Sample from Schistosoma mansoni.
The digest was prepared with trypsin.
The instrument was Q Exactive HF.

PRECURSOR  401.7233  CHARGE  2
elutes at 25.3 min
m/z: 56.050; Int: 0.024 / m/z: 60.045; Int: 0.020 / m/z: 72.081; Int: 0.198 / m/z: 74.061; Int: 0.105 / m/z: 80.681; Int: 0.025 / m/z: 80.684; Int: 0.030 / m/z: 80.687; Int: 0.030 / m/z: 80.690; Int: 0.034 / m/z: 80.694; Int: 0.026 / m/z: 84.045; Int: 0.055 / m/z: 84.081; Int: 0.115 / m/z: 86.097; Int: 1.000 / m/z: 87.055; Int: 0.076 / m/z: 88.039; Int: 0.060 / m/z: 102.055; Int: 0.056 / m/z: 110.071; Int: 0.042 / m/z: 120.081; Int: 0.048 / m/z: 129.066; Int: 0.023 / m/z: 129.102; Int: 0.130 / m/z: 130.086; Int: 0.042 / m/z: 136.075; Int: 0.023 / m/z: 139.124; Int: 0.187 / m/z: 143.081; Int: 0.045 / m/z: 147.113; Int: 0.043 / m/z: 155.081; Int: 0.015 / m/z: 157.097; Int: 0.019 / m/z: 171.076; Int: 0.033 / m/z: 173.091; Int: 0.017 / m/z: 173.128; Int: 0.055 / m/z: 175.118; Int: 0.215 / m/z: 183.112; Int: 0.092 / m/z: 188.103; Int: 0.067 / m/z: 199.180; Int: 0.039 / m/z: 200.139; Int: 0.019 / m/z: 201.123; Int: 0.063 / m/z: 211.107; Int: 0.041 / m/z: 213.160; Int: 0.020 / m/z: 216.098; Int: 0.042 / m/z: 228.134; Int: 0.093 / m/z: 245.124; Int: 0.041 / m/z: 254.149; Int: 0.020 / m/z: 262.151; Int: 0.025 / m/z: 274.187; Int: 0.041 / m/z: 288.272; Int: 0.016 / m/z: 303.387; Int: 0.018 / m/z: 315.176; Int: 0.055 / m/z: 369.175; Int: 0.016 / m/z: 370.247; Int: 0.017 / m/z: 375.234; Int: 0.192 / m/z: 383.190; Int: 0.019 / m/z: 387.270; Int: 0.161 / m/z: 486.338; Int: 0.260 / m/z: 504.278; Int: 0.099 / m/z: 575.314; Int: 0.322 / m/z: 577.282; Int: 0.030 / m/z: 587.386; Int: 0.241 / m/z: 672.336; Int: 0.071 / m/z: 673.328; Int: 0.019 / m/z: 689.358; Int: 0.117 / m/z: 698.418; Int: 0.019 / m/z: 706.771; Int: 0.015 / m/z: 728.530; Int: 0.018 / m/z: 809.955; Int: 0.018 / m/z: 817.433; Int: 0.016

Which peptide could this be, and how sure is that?
LNAEISR
How sure: 99%

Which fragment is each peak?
{"60.05": "Imm-S", "84.05": "Imm-E-18", "86.10": "Imm-L/I", "87.06": "Imm-N", "102.06": "Imm-E", "173.13": "internal IS-28", "175.12": "y1", "183.11": "internal IS-18", "200.14": "a2", "201.12": "internal IS", "211.11": "b2-17", "228.13": "b2", "245.12": "y2-17", "262.15": "y2", "375.23": "y3", "504.28": "y4", "575.31": "y5", "672.34": "y6-17", "689.36": "y6"}

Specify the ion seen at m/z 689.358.
The peak at m/z 689.358 is the ion y6, which here means the last 6 residues (NAEISR), charge 1+.

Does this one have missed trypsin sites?
No missed cleavages.

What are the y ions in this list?
y1, y2, y3, y4, y5 and y6.